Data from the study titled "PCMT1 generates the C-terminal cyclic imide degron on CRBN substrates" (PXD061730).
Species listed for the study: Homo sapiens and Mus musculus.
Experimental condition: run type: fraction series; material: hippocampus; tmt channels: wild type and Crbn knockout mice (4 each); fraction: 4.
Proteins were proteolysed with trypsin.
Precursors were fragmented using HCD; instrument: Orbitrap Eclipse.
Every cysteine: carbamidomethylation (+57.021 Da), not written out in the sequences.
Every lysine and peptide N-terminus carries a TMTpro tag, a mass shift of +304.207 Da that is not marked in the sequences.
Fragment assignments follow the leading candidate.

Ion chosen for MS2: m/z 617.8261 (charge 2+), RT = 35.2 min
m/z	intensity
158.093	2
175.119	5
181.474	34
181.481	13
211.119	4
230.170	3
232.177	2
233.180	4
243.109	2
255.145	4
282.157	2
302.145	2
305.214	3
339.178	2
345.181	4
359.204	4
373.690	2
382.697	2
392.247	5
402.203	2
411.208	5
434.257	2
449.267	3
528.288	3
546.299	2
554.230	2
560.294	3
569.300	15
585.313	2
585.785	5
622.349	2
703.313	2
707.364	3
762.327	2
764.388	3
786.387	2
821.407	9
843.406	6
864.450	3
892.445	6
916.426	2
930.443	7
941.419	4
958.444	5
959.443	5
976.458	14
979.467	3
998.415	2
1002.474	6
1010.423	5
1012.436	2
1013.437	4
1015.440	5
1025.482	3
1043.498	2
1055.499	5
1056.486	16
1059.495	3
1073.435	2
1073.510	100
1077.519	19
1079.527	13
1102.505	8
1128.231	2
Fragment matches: 528.288 [y6]; 585.313 [y7]; 786.387 [y10]; 843.406 [y11]; 392.247 [b1]; 449.267 [b2]; 707.364 [b6]; 764.388 [b7]; 821.407 [b8]; 892.445 [b9]; 560.294 [b11^2+]; 255.145 [y2-NH3]; 864.450 [a9]; 305.214 [tag ion]
Peptide call: SGGGSGGGAARP
Probability: 0.90
Mods: only the fixed ones; Formula: C43[13C]7H84N16[15N]2O18; Matched intensity: 13%; Bonds covered: 8 of 11